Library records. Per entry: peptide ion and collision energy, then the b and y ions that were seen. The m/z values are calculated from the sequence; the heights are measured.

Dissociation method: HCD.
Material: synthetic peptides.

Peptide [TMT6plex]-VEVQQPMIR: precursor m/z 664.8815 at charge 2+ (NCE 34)
175.119 = 100 "y1",
288.203 = 8 "y2",
329.239 = 58 "b1",
419.243 = 3 "y3",
458.281 = 70 "b2",
516.296 = 35 "y4",
557.350 = 42 "b3",
644.355 = 17 "y5",
685.408 = 56 "b4",
772.413 = 20 "y6",
813.467 = 81 "b5",
871.482 = 34 "y7",
910.520 = 3 "b6",
1000.524 = 49 "y8",
1041.560 = 19 "b7",
1154.644 = 12 "b8"

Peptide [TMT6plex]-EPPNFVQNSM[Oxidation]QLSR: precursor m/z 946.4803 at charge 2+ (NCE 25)
175.119 = 3 "y1",
262.151 = 2 "y2",
359.213 = 75 "b1",
456.266 = 5 "b2",
667.361 = 2 "b4",
718.851 = 2 "y12++",
737.361 = 2 "y6",
767.378 = 100 "y13++",
814.430 = 2 "b5",
851.404 = 2 "y7",
913.498 = 4 "b6",
979.463 = 2 "y8",
1041.557 = 1 "b7",
1078.531 = 1 "y9",
1533.748 = 8 "y13"

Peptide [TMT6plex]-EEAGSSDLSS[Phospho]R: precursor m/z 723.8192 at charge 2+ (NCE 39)
175.119 = 22 "y1",
359.213 = 21 "b1",
488.255 = 23 "b2",
559.292 = 12 "b3",
616.314 = 15 "b4",
703.346 = 28 "b5",
790.378 = 42 "b6",
905.405 = 100 "b7",
1018.489 = 11 "b8"

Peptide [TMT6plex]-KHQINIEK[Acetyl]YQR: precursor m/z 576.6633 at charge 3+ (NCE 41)
175.119 = 21 "y1",
248.166 = 61 "b2++",
312.195 = 100 "b3++",
368.737 = 4 "b4++",
425.758 = 7 "b5++",
466.241 = 7 "y3",
482.301 = 2 "b6++",
495.324 = 58 "b2",
623.383 = 3 "b3",
636.346 = 16 "y4",
765.389 = 17 "y5",
878.473 = 10 "y6",
992.516 = 25 "y7",
1105.600 = 13 "y8",
1233.659 = 3 "y9"

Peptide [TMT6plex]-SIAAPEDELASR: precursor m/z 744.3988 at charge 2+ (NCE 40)
175.119 = 46 "y1",
262.151 = 13 "y2",
317.202 = 82 "b1",
333.188 = 10 "y3",
430.286 = 52 "b2",
446.272 = 36 "y4",
501.323 = 82 "b3",
572.361 = 100 "b4",
575.315 = 88 "y5",
690.342 = 19 "y6",
798.456 = 7 "b6",
819.384 = 3 "y7",
913.483 = 24 "b7",
916.437 = 27 "y8",
987.474 = 15 "y9",
1042.525 = 19 "b8",
1058.511 = 20 "y10",
1155.609 = 2 "b9",
1171.595 = 8 "y11"